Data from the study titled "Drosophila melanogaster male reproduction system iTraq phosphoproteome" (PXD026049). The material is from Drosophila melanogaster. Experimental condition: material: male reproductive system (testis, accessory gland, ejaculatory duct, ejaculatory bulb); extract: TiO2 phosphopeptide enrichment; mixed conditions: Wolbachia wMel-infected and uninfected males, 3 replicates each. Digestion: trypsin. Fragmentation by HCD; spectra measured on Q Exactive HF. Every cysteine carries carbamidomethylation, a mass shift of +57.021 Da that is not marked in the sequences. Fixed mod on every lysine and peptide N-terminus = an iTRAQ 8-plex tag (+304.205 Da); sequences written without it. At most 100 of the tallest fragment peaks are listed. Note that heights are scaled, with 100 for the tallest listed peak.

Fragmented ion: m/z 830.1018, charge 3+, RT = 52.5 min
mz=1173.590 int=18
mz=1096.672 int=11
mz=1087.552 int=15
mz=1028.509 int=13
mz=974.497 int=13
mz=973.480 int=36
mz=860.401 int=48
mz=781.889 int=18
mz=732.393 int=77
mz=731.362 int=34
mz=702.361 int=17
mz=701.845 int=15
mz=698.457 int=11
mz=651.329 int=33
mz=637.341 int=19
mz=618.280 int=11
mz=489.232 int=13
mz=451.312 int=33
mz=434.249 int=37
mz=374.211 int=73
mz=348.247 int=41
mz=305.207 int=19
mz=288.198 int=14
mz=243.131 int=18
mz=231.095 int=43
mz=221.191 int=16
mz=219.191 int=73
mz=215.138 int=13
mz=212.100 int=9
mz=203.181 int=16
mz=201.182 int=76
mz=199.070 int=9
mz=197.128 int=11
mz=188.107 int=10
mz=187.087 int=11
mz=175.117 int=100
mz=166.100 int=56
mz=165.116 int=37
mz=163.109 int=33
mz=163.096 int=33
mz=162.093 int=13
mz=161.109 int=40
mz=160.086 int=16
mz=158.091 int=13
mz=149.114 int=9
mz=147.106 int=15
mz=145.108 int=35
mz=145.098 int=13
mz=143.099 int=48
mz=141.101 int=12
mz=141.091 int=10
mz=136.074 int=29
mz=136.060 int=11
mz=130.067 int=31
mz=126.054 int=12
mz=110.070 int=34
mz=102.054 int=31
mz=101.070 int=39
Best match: EGRPTAEQQTLIELEDQAR
Confidence: 0.99
Other candidates: nothing close
Mods: only the fixed ones
Monoisotopic mass: 2487.2872 Da
Precursor mass error: -1.5 ppm
Intensity explained: 33%
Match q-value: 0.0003
From protein: Staphylococcal nuclease domain-containing protein 1 (Tudor-SN, Q9W0S7)
Protein positions: 140-158
Species: Drosophila melanogaster
Measured neutral mass: 2487.284 Da
Stretches of unproven order: G2-Q8, Q17-A18
Fragment annotation:
y1 175.117
y3 374.211
y4 489.232
y5 618.280
y6 731.362
y7 860.401
y8 973.480
b1 434.249
b8 1173.590
b9(2+) 651.329
b10(2+) 701.845
y1-NH3 158.091
b7-NH3 1028.509
imm Q 101.070
imm E 102.054
intact tag 305.207